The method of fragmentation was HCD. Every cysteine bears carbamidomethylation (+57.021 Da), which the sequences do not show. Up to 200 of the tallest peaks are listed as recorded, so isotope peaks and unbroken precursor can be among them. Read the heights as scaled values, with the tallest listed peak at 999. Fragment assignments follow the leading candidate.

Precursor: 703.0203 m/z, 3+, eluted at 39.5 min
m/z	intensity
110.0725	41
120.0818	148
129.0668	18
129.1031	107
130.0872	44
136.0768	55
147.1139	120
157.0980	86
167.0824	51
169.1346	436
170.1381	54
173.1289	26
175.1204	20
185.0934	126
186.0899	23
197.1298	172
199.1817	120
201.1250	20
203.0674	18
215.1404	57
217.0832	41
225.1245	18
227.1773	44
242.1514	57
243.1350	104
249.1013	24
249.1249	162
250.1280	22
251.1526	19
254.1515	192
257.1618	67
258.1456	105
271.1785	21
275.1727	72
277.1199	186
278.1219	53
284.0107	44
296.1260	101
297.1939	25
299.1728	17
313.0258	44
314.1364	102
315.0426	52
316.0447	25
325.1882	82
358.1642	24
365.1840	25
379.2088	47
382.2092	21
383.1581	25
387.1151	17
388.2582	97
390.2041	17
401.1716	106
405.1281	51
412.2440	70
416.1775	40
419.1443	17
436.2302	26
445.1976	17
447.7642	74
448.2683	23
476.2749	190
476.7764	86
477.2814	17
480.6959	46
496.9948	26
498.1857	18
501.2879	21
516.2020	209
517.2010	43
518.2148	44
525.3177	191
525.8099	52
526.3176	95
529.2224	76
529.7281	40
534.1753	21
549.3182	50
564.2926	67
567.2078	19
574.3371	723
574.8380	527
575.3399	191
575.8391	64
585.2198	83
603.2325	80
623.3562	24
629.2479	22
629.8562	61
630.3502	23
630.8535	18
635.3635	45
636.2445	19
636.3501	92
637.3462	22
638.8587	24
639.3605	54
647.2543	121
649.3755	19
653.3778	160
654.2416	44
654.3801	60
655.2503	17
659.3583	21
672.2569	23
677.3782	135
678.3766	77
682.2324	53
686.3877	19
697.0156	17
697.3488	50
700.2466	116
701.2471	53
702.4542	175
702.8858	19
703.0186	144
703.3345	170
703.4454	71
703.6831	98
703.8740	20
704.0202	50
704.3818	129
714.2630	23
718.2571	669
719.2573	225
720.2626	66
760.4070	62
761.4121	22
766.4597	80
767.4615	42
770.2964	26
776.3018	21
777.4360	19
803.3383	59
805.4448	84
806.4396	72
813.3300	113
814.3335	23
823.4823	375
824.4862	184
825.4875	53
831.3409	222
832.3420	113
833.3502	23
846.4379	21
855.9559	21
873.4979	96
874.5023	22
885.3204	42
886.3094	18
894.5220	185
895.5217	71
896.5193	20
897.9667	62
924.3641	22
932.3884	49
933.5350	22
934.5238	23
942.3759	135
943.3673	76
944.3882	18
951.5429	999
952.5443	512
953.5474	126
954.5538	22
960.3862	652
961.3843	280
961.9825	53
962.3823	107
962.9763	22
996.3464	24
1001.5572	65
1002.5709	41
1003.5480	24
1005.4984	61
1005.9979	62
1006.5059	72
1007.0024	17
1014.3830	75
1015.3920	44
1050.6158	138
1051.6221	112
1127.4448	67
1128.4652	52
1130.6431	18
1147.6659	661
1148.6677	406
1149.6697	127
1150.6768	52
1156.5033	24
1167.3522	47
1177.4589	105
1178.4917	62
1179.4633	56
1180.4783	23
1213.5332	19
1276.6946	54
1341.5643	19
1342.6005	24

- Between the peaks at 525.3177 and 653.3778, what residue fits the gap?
  Subtraction gives 128.0601, which matches the residue mass of glutamine (Q) (128.0586).

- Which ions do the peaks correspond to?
  147.1139 y1+, 275.1727 y2+, 388.2582 y3+, 525.3177 y4+, 653.3778 y5+, 766.4597 y6+, 823.4823 y7+, 412.2440 y7++, 894.5220 y8+, 447.7642 y8++, 951.5429 y9+, 476.2749 y9++, 1050.6158 y10+, 525.8099 y10++, 1147.6659 y11+, 574.3371 y11++, 638.8587 y12++, 961.9825 y18++, 1005.4984 y19++, 185.0934 b2+, 314.1364 b3+, 401.1716 b4+, 516.2020 b5+, 603.2325 b6+, 718.2571 b7+, 831.3409 b8+, 960.3862 b9+, 1156.5033 b11+, 1213.5332 b12+, 129.1031 y1-H2O+, 130.0872 y1-NH3+, 257.1618 y2-H2O+, 258.1456 y2-NH3+, 636.3501 y5-NH3+, 934.5238 y9-NH3+, 1130.6431 y11-NH3+, 629.8562 y12-H2O++, 630.3502 y12-NH3++, 167.0824 b2-H2O+, 296.1260 b3-H2O+, 383.1581 b4-H2O+, 498.1857 b5-H2O+, 585.2198 b6-H2O+, 700.2466 b7-H2O+, 813.3300 b8-H2O+, 942.3759 b9-H2O+, 157.0980 a2+, 932.3884 a9+, 697.0156 prec-H2O+++, 697.3488 prec-NH3+++, 703.0186 prec+++, 129.0668 internal-GA, 169.1346 internal-PV-CO, 186.0899 internal-GAG, 197.1298 internal-PV, 203.0674 internal-SD, 215.1404 internal-LE-CO, 217.0832 internal-SE, 225.1245 internal-LE-H2O, 242.1514 internal-IQ, 243.1350 internal-LE, 251.1526 internal-HL, 254.1515 internal-PVG, 299.1728 internal-GIQ, 325.1882 internal-PVGA, 358.1642 internal-DLE, 379.2088 internal-IQH, 382.2092 internal-PVGAG, 405.1281 internal-SDSD, 419.1443 internal-SESD, 436.2302 internal-GIQH, 445.1976 internal-SDLE, 110.0725 H immonium, 170.1381 internal-PV-CO isotope, 448.2683 y8++ isotope, 476.7764 y9++ isotope, 477.2814 y9++ 2nd isotope, 517.2010 b5+ isotope, 526.3176 y4+ isotope, 574.8380 y11++ isotope, 575.3399 y11++ 2nd isotope, 575.8391 y11++ 3rd isotope, 630.8535 y12-NH3++ isotope, 654.3801 y5+ isotope, 701.2471 b7-H2O+ isotope, 719.2573 b7+ isotope, 720.2626 b7+ 2nd isotope, 767.4615 y6+ isotope, 814.3335 b8-H2O+ isotope, 824.4862 y7+ isotope, 825.4875 y7+ 2nd isotope, 832.3420 b8+ isotope, 833.3502 b8+ 2nd isotope, 895.5217 y8+ isotope, 896.5193 y8+ 2nd isotope, 952.5443 y9+ isotope, 953.5474 y9+ 2nd isotope, 954.5538 y9+ 3rd isotope, 961.3843 b9+ isotope, 962.3823 b9+ 2nd isotope, 1005.9979 y19++ isotope, 1006.5059 y19++ 2nd isotope, 1007.0024 y19++ 3rd isotope, 1051.6221 y10+ isotope, 1148.6677 y11+ isotope, 1149.6697 y11+ 2nd isotope, 1150.6768 y11+ 3rd isotope

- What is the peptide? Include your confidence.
  * PSESDSDLEPVGAGIQHLQK (confidence 0.99)

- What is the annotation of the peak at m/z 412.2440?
  What appears at m/z 412.2440 is y7++, namely the last 7 residues (GIQHLQK), charge 2+.